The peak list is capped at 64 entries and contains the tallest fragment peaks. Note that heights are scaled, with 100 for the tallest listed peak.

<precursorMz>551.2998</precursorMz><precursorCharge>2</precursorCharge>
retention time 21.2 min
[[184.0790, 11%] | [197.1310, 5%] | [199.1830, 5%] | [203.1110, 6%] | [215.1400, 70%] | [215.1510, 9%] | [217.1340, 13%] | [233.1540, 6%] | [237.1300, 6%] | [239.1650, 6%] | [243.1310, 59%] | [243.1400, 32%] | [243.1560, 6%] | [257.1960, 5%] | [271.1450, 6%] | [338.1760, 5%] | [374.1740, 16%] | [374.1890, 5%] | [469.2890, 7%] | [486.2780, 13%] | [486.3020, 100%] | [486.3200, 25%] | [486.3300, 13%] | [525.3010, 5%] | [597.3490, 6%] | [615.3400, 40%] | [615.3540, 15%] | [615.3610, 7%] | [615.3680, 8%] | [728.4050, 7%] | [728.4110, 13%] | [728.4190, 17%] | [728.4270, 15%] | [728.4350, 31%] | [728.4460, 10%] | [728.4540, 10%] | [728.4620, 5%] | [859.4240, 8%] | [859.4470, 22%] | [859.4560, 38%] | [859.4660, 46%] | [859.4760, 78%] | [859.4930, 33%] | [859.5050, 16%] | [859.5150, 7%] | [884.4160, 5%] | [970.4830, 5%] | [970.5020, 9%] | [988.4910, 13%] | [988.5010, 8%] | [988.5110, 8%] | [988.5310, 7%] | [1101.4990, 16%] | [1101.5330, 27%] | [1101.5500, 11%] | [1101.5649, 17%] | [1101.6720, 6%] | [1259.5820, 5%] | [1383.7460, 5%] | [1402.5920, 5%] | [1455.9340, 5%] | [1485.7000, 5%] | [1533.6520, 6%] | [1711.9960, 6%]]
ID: LEMIEPRTL
Confidence: confident
PTMs: none | Formula: C48H84N12O15S | Theoretical neutral mass: 1100.5900 Da | Precursor mass error: -4.5 ppm | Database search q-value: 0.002 | Observed mass: 1100.585 Da
Peak identities: 215.14: a2, 243.13: b2, 374.17: b3, 486.30: y4, 615.34: y5, 728.43: y6, 859.47: y7, 970.50: b8, 988.51: y8

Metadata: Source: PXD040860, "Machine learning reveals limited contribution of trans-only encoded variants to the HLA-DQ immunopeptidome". Organism(s): Homo sapiens. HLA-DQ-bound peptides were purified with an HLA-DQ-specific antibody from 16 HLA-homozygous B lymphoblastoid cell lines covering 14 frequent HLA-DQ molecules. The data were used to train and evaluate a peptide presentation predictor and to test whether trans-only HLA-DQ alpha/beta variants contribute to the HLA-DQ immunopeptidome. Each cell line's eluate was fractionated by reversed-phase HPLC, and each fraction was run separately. Conditions of this sample: run type: fraction series; strain: IHW09084; material: HLA-homozygous B lymphoblastoid cells; medium: RPMI with 15% fetal bovine serum and sodium pyruvate; extract: HLA-DQ-bound peptides (SPVL3 antibody affinity eluate); fraction: RP-HPLC fraction 21. The peptides went into the measurement without being digested by a protease. Data were collected on TripleTOF 5600.